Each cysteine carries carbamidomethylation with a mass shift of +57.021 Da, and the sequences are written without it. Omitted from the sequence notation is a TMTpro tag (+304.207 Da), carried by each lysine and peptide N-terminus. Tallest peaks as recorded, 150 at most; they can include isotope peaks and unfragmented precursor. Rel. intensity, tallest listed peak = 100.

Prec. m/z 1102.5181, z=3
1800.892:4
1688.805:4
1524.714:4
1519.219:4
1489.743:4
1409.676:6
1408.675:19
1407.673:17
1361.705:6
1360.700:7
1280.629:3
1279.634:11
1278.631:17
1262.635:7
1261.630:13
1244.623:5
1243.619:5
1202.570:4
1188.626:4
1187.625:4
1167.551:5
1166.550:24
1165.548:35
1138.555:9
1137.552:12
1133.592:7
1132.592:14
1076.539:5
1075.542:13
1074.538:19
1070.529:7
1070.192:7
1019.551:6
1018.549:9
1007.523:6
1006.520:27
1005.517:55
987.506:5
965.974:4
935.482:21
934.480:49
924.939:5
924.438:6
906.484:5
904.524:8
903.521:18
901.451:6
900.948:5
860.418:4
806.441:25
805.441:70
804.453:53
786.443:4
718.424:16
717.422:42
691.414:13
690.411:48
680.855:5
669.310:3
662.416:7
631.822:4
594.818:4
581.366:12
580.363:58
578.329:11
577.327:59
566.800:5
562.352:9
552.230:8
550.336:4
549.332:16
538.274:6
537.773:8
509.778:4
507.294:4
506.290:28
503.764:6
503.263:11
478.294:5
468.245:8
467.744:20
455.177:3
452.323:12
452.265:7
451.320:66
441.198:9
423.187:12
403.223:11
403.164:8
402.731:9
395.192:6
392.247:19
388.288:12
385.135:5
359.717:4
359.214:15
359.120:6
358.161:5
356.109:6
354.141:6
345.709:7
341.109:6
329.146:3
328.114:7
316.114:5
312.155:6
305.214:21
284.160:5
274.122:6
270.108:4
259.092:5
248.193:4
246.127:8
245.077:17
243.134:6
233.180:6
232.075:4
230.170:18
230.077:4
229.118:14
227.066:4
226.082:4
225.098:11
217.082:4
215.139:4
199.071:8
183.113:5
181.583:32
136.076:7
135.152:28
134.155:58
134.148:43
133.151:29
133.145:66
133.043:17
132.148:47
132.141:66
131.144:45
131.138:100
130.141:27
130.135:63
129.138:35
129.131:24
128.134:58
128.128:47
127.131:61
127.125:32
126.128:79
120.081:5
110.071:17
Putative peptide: SNALDEACLELS(+79.97)EEVENDVSHEK (0.99)
Chemical formula: C122[13C]14H220N31[15N]4O55PS; Precursor error: +0.6 ppm; Share of listed intensity explained: 85%; Backbone bonds with an ion: 20 of 22; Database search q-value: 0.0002; Protein: Chromatin assembly factor 1 protein WD40 domain, putative (PF3D7_0110700, Q8I238); Taxon: Plasmodium falciparum; Measured neutral mass: 3304.532 Da
Assignments:
| m/z | ion |
|---|---|
| 110.07 | Imm-H |
| 126.13 | tag reporter |
| 127.13 | tag reporter |
| 127.13 | tag reporter |
| 128.13 | tag reporter |
| 128.13 | tag reporter |
| 129.13 | tag reporter |
| 129.14 | tag reporter |
| 130.14 | tag reporter |
| 130.14 | tag reporter |
| 131.14 | tag reporter |
| 131.14 | tag reporter |
| 132.14 | tag reporter |
| 132.15 | tag reporter |
| 133.04 | Imm-C(cam) |
| 133.15 | tag reporter |
| 133.15 | tag reporter |
| 134.15 | tag reporter |
| 134.16 | tag reporter |
| 135.15 | tag reporter |
| 215.14 | int LE-CO |
| 217.08 | int DE-CO |
| 225.10 | int SH |
| 227.07 | int DE-H2O |
| 229.12 | int LD |
| 230.08 | int ND |
| 232.08 | int AC |
| 243.13 | int LE |
| 245.08 | int DE |
| 246.13 | int CL-CO |
| 259.09 | int EE |
| 274.12 | int CL |
| 305.21 | intact tag |
| 316.11 | int DEA |
| 329.15 | int NDV |
| 341.11 | int END-H2O |
| 354.14 | int SHE |
| 358.16 | int LDE |
| 359.12 | int END |
| 359.21 | y3++ |
| 359.72 | y3++ isotope |
| 392.25 | b1 |
| 402.73 | y4++ |
| 403.16 | int CLE |
| 451.32 | y1 |
| 452.27 | y5++ |
| 452.32 | y1 isotope |
| 478.29 | a2 |
| 506.29 | b2 |
| 507.29 | b2 isotope |
| 509.78 | y6++ |
| 549.33 | a3 |
| 550.34 | a3 isotope |
| 562.35 | y2-H2O |
| 566.80 | y7++ |
| 577.33 | b3 |
| 578.33 | b3 isotope |
| 580.36 | y2 |
| 581.37 | y2 isotope |
| 662.42 | a4 |
| 680.86 | y9++ |
| 690.41 | b4 |
| 691.41 | b4 isotope |
| 717.42 | y3 |
| 718.42 | y3 isotope |
| 786.44 | y4-H2O |
| 804.45 | y4 |
| 805.44 | b5 |
| 806.44 | b5 isotope |
| 900.95 | y13-H3PO4++ |
| 901.45 | y13-H3PO4++ isotope |
| 903.52 | y5 |
| 904.52 | y5 isotope |
| 906.48 | a6 |
| 934.48 | b6 |
| 935.48 | b6 isotope |
| 987.51 | b7-H2O |
| 1005.52 | b7 |
| 1006.52 | b7 isotope |
| 1007.52 | b7 2nd isotope |
| 1018.55 | y6 |
| 1019.55 | y6 isotope |
| 1132.59 | y7 |
| 1133.59 | y7 isotope |
| 1137.55 | y17-H3PO4++ |
| 1165.55 | b8 |
| 1166.55 | b8 isotope |
| 1167.55 | b8 2nd isotope |
| 1243.62 | y8-H2O |
| 1244.62 | y8-H2O isotope |
| 1261.63 | y8 |
| 1262.64 | y8 isotope |
| 1278.63 | b9 |
| 1279.63 | b9 isotope |
| 1280.63 | b9 2nd isotope |
| 1360.70 | y9 |
| 1361.71 | y9 isotope |
| 1407.67 | b10 |
| 1408.68 | y22-H3PO4++ |
| 1489.74 | y10 |
| 1800.89 | y13-H3PO4 |

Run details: In terms of species, the sample is from Plasmodium falciparum 3D7. The study examines how stimulation loop phosphorylation (T695) and cGMP binding regulate the Plasmodium falciparum cGMP-dependent protein kinase PKG during egress. Schizonts from a PKG-GFP control line and rapamycin-treated T695A and T695E mutant lines were synchronised with compound 2, released for 15 minutes, and profiled by TMTpro 18-plex phosphoproteomics. All conditions are mixed in each run. The proteins were cleaved with trypsin. The mass spectrometer used was Orbitrap Eclipse, with HCD as the fragmentation method.